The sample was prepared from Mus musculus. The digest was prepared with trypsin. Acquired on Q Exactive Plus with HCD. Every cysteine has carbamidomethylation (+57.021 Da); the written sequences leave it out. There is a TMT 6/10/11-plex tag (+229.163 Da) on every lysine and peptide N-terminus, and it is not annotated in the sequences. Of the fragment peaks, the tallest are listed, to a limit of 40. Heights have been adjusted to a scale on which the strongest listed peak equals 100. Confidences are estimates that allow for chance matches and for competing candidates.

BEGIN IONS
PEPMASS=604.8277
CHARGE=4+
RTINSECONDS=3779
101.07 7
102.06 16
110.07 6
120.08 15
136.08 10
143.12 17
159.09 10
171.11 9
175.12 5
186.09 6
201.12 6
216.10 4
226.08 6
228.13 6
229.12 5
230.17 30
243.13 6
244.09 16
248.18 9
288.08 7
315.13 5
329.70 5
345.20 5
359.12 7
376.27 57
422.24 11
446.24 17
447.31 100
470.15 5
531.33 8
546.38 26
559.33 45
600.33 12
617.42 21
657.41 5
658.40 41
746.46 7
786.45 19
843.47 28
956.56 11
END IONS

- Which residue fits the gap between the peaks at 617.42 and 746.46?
  Difference 129.04, in line with glutamate (E) (residue mass 129.04).

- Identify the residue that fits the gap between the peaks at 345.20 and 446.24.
  Gap: 101.04 | Match: threonine (T) | Residue mass: 101.05

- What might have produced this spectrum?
  DTLVQGLNEAGDDLEAVAK
Confidence: near certain

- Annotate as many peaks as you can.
  * 101.07 = Q immonium
* 102.06 = E immonium
* 143.12 = int(GL-CO)
* 171.11 = int(GL)
* 186.09 = int(QG)
* 201.12 = int(DL-CO)
* 216.10 = int(NE-CO)
* 226.08 = int(NE-H2O)
* 228.13 = int(VQ)
* 229.12 = int(DL)
* 230.17 = tag ion
* 243.13 = int(LE)
* 244.09 = int(NE)
* 288.08 = int(GDD)
* 315.13 = int(NEA)
* 345.20 = b1+
* 359.12 = int(AGDD)
* 376.27 = y1+
* 446.24 = b2+
* 447.31 = y2+
* 531.33 = a3+
* 546.38 = y3+
* 559.33 = b3+
* 600.33 = precursor-H2O++++
* 617.42 = y4+
* 658.40 = b4+
* 746.46 = y5+
* 786.45 = b5+
* 843.47 = b6+
* 956.56 = b7+